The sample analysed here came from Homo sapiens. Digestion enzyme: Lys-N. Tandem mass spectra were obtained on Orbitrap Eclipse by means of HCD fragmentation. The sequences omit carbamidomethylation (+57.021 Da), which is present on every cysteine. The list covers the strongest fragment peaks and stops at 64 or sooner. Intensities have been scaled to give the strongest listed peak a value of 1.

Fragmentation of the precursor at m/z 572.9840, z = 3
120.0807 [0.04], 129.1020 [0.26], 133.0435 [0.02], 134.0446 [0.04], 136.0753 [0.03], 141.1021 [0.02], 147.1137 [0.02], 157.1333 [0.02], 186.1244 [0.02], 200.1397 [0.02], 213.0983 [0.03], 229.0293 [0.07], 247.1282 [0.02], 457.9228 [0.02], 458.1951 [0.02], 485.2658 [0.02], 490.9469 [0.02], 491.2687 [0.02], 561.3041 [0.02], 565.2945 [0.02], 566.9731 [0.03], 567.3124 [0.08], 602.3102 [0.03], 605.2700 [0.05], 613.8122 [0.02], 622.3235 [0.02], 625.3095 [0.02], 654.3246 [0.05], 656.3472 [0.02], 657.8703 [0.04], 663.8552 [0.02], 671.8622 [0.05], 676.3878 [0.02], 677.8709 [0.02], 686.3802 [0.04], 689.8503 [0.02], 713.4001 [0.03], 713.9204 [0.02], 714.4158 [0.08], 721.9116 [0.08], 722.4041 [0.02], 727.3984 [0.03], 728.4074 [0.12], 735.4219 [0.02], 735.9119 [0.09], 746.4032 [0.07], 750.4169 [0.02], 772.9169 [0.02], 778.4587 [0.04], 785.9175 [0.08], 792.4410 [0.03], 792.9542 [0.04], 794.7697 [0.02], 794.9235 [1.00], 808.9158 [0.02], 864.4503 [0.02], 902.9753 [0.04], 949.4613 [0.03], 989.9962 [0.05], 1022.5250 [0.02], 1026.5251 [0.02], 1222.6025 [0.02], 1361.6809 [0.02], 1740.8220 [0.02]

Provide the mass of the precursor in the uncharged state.
1715.930 Da = 3 × (m/z − 1.00728).

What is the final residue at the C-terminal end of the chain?
Residue: aspartate (D).

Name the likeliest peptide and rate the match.
KPLRAEGTNFRTVLD
Certainty: very high

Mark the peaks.
y1 (134.0446), y2 (247.1282), y6 (750.4169), y7 (864.4503), y9 (1022.5250), y11 (1222.6025), y12 2+ (689.8503), y13 2+ (746.4032), y14 2+ (794.9235), b12 2+ (686.3802), b13 2+ (735.9119), b14 2+ (792.4410), y12-NH3 (1361.6809), y14-H2O 2+ (785.9175), b7-NH3 (735.4219), b12-NH3 2+ (677.8709), b13-NH3 2+ (727.3984), precursor-H2O 3+ (566.9731), precursor-NH3 3+ (567.3124), F immonium (120.0807)